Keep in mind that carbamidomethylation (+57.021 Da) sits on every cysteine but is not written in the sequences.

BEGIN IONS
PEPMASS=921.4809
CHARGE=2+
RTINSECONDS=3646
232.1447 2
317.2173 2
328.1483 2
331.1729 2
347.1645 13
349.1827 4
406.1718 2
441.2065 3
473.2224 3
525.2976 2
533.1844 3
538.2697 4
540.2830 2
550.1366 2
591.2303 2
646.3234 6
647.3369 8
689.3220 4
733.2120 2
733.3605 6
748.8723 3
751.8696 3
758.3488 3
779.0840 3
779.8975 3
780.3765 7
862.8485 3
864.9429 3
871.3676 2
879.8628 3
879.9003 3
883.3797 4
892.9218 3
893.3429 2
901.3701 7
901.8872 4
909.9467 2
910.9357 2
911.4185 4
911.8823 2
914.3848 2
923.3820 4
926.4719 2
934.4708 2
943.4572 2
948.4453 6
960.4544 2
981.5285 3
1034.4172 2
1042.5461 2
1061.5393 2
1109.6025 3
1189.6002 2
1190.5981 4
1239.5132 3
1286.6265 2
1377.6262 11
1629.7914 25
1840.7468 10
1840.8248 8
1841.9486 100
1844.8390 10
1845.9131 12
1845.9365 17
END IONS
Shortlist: {"LVAGPSQQISQSWIN(+0.98)GR": "almost certain"}
Formula: C80H128N24O26
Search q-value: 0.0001
Species: Flavobacterium johnsoniae
Precursor neutral mass: 1840.947 Da
Stretches of unproven order: G4-S6, W13-I14, G16-R17
Peak assignments:
mz,ion
232.1447,y2
347.1645,y3
441.2065,internal-PSQQ
525.2976,b6
646.3234,y5
733.3605,y6
779.8975,y14(2+)
864.9429,y16(2+)
948.4453,y8
981.5285,b10
1061.5393,y9
1109.6025,b11
1189.6002,y10
1629.7914,y15
1841.9486,p

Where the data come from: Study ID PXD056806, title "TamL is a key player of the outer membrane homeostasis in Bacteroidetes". Sample species: Flavobacterium johnsoniae. Sample details: medium: CYE medium. Enzyme used for proteolysis: trypsin. Mass spectrometer used: timsTOF Pro.